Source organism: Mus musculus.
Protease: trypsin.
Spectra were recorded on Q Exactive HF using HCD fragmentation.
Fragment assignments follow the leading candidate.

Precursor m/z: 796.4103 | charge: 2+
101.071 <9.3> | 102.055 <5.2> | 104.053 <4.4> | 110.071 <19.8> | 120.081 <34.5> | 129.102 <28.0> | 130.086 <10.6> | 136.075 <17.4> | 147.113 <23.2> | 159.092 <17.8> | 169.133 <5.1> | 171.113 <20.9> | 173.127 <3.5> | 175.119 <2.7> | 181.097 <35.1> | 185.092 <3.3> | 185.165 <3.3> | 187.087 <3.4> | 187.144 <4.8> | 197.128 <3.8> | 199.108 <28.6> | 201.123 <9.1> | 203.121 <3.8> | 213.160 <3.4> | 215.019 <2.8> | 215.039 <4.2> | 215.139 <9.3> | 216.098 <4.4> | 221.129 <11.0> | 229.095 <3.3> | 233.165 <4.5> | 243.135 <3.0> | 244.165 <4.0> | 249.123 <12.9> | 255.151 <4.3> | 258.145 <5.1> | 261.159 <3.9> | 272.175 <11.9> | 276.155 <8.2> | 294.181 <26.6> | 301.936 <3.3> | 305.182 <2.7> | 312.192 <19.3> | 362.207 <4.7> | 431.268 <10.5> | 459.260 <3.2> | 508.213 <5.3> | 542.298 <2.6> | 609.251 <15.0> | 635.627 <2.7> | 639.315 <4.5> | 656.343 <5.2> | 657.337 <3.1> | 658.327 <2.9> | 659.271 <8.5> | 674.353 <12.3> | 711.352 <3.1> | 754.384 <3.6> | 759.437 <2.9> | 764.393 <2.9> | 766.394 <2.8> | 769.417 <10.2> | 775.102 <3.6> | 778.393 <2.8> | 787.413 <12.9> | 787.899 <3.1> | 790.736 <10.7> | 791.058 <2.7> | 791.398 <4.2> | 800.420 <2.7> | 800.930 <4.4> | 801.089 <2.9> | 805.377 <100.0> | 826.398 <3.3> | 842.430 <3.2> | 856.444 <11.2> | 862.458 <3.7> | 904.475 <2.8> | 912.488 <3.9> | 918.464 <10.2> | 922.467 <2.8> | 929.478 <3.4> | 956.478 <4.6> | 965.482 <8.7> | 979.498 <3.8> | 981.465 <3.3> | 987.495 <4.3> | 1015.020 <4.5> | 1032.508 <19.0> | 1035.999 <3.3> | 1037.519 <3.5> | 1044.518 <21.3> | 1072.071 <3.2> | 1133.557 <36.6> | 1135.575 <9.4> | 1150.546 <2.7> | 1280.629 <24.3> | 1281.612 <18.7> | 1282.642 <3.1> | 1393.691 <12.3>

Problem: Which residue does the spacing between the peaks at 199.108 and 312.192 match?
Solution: Gap: 113.084 | Match: leucine or isoleucine (L/I) | Residue mass: 113.084

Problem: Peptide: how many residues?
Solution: Number of residues: 14.

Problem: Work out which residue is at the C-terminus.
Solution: It is lysine (K).

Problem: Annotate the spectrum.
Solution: y1 (147.113), y2 (276.155), y4 (508.213), y5 (609.251), y7 (805.377), y8 (918.464), y9 (1032.508), y10 (1133.557), y11 (1280.629), y12 (1393.691), b2 (199.108), b3 (312.192), b4 (459.260), b6 (674.353), y1-H2O (129.102), y1-NH3 (130.086), y2-H2O (258.145), b2-H2O (181.097), b3-H2O (294.181), b5-H2O (542.298), b6-H2O (656.343), b7-H2O (769.417), a2 (171.113), a4 (431.268), parent-H2O^2+ (787.413), parent-NH3^2+ (787.899), int PV-CO (169.133), int VT-CO (173.127), int TL-CO (187.144), int PV (197.128), int VT (201.123), int TL (215.139), int TN (216.098), int FT-CO (221.129), int LF-CO (233.165), int FT (249.123), int LF (261.159), int TLF (362.207), int PVTCEE (659.271), imm(E) (102.055), imm(F) (120.081)

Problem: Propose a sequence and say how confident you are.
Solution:
1) PTLFTNIPVTCEEK (0.99)